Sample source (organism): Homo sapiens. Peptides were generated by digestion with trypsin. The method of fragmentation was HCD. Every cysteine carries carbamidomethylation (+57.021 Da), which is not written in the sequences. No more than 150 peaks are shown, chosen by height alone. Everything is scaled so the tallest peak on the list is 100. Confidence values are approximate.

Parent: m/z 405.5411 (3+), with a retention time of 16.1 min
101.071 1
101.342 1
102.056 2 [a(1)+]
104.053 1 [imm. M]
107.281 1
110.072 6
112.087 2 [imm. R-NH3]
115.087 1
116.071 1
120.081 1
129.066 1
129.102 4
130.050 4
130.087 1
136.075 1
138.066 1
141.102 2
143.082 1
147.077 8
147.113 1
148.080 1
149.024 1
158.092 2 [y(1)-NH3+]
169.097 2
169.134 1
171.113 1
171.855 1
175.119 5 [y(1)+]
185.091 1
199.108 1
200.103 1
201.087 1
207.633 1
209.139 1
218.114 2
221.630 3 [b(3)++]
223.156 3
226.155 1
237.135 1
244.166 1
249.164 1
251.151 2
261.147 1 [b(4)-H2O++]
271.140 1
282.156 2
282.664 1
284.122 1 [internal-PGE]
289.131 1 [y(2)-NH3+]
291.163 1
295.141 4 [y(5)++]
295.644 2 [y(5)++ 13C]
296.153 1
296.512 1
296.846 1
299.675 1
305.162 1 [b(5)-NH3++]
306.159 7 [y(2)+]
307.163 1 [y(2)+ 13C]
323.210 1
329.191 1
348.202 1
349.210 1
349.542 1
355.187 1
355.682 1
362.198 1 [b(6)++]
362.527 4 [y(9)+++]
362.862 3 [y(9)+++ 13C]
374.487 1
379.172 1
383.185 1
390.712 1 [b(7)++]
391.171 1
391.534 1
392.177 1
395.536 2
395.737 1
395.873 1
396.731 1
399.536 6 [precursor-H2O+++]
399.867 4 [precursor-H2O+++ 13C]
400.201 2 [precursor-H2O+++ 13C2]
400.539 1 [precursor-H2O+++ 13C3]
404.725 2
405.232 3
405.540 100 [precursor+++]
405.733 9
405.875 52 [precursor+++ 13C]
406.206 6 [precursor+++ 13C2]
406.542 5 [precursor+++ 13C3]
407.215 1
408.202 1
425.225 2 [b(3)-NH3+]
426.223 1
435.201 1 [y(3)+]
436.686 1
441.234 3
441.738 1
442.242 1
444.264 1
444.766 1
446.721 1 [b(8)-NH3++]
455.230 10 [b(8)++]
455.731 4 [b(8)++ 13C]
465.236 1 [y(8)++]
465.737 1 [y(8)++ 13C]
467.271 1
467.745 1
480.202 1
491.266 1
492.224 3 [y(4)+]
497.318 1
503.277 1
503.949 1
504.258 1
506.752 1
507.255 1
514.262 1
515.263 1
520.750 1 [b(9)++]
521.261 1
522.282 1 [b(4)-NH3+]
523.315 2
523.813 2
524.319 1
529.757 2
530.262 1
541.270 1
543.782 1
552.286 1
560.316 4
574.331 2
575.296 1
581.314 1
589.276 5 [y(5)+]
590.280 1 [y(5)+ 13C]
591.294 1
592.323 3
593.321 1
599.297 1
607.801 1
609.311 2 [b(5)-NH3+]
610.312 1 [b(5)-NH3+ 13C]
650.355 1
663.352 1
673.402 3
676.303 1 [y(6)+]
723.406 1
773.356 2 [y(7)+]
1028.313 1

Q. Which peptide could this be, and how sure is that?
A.
* ERRPSPGEMR (confidence 0.99)